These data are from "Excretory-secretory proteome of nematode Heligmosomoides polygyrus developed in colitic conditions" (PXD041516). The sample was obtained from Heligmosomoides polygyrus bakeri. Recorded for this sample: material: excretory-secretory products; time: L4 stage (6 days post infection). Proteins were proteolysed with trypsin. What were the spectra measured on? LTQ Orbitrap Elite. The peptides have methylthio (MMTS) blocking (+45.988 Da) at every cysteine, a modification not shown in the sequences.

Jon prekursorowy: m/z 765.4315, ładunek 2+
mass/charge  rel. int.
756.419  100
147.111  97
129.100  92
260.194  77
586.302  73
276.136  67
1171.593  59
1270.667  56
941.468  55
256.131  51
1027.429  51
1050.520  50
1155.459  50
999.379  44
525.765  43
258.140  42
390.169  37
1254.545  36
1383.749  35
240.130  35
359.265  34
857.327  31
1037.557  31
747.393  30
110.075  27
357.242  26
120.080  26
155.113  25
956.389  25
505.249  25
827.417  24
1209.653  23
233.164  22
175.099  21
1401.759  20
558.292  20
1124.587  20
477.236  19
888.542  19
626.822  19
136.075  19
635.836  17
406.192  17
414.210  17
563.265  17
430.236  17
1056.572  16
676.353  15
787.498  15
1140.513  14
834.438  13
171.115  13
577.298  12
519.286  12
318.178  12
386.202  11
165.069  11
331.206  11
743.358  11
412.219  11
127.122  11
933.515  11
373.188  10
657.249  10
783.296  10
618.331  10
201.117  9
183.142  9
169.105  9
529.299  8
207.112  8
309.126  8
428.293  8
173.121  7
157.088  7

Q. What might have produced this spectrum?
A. KEGAQQTSLLDVLK (high)

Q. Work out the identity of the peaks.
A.
- y1, 147.111
- b2-18, 240.130
- b2, 258.140
- y2, 260.194
- y3, 359.265
- b4, 386.202
- b11-18(2+), 577.298
- b11(2+), 586.302
- b12-18(2+), 626.822
- b12(2+), 635.836
- b7, 743.358
- precursor-18(2+), 756.419
- y7, 787.498
- y8, 888.542
- b10, 1056.572
- b11, 1171.593
- b12, 1270.667
- b13, 1383.749
- y13, 1401.759